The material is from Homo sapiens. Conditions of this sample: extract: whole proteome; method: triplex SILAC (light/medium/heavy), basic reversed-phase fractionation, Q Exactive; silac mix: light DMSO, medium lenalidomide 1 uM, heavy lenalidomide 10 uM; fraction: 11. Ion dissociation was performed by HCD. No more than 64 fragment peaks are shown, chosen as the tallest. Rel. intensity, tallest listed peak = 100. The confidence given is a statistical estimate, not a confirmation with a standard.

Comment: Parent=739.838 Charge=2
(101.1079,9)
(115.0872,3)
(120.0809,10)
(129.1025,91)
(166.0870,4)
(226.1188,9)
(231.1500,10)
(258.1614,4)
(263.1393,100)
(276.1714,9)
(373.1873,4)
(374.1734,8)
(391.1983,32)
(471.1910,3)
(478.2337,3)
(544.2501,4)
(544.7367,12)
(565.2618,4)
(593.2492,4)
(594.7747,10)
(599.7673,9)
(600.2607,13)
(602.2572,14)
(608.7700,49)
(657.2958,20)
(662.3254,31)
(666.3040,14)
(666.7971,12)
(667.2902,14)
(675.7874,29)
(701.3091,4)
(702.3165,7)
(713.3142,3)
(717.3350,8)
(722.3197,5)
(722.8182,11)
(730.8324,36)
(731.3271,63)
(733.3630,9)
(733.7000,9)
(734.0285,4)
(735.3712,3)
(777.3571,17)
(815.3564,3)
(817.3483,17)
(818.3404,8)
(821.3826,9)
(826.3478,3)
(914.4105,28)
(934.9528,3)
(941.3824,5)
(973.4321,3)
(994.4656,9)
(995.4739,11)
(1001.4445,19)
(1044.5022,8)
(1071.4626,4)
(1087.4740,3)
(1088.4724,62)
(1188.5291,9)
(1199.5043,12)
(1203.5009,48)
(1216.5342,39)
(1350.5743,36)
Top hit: KFDSSHDRNEPF (99%)
PTMs: none; Protein: Peptidyl-prolyl cis-trans isomerase FKBP5 (FKBP5, Q13451); Location: 66-77; Species: Homo sapiens
Explained peaks: 166.0870 [y1+], 263.1393 [y2+], 662.3254 [y5+], 777.3571 [y6+], 914.4105 [y7+], 1001.4445 [y8+], 1088.4724 [y9+], 544.7367 [y9++], 1203.5009 [y10+], 602.2572 [y10++], 1350.5743 [y11+], 675.7874 [y11++], 276.1714 [b2+], 391.1983 [b3+], 478.2337 [b4+], 565.2618 [b5+], 702.3165 [b6+], 817.3483 [b7+], 544.2501 [b9++], 1216.5342 [b10+], 608.7700 [b10++], 657.2958 [b11++], 1071.4626 [y9-NH3+], 593.2492 [y10-H2O++], 258.1614 [b2-H2O+], 373.1873 [b3-H2O+], 374.1734 [b3-NH3+], 1199.5043 [b10-NH3+], 599.7673 [b10-H2O++], 600.2607 [b10-NH3++], 101.1079 [a1+], 730.8324 [precursor-H2O++], 731.3271 [precursor-NH3++], 120.0809 [imm F]